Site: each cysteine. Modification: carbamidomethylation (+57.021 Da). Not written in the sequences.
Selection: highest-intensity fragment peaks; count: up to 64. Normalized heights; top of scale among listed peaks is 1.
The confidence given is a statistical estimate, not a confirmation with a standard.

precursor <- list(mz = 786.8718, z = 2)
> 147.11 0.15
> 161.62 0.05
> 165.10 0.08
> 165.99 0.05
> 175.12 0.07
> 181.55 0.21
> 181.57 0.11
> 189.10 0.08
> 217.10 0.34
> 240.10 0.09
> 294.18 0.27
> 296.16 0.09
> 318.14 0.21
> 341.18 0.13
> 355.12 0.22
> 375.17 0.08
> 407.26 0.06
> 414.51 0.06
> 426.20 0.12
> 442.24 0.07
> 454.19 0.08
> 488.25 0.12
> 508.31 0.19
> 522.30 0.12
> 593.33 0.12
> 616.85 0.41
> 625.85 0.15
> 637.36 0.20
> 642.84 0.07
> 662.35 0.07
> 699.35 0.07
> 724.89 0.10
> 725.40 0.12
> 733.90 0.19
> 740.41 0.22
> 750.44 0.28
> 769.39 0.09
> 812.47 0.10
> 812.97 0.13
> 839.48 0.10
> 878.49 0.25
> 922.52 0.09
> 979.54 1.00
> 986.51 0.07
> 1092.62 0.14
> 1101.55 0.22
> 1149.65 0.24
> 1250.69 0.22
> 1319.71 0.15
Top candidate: EQDVDM[Oxidation]VFASFIR
Match probability: 99%
Mods: oxidation on M6; Monoisotopic mass: 1571.7290 Da; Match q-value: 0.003; Protein: Pyruvate kinase PKM (Pkm, P52480); Location: 234-246; Precursor neutral mass: 1571.729 Da; Residues whose order the peaks leave open: E1-V4, S10-I12
Labelled peaks: 175.12 (y1), 240.10 (b2-18), 355.12 (b3-18), 454.19 (b4-18), 522.30 (y4), 593.33 (y5), 740.41 (y6), 839.48 (y7), 922.52 (y8-64), 986.51 (y8), 1101.55 (y9)

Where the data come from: The sample derives from Mus musculus. Experimental condition: strain: immortalized bone-marrow-derived macrophages (iBMDM); material: cells; genotype: wild type; treatment: Pam3CSK4 priming then transfected Kdo2-lipid A (double stimulation); time: 6 h priming then 24 h transfection. The protease here was trypsin. Recorded with HCD fragmentation (instrument: LTQ Orbitrap Elite).